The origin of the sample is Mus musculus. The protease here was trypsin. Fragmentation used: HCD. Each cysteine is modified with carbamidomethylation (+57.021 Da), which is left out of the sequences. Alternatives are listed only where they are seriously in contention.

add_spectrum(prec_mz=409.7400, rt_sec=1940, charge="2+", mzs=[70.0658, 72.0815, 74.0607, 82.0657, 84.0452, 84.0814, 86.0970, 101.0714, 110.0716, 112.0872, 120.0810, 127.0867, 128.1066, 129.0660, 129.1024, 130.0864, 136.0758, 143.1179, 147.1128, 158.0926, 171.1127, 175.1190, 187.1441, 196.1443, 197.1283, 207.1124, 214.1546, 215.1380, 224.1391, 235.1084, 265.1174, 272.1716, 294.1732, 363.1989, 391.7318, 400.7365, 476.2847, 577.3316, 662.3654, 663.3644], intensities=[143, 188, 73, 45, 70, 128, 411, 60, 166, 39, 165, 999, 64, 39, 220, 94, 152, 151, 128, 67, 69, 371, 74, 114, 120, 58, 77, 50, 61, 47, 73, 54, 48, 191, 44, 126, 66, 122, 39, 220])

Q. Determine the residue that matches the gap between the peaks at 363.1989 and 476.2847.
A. That is a gap of 113.0858, so it matches leucine or isoleucine (L/I) (residue mass 113.0841).

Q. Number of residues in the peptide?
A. 7 residues.

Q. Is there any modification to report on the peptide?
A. The answer is no.

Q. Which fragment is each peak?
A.
- 175.1190: y1
- 363.1989: y3
- 476.2847: y4
- 577.3316: y5
- 158.0926: y1-NH3
- 224.1391: b2-H2O
- 101.0714: a1
- 214.1546: a2
- 400.7365: precursor-H2O 2+
- 74.0607: immonium T
- 84.0452: immonium Q-NH3
- 86.0970: immonium L/I
- 112.0872: immonium R-NH3

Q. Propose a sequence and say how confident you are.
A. QLTISTR
Certainty: confident

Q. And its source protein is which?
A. Beta-1,4 N-acetylgalactosaminyltransferase 2 (B4galnt2, Q09199), residues 198 to 204.

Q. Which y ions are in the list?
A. y1, y3, y4 and y5.

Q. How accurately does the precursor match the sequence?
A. The error is -0.4 ppm, given a calculated m/z of 409.7402.

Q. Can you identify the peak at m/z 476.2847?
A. For m/z 476.2847, the assignment is y4: the last 4 residues (ISTR), charge 1+.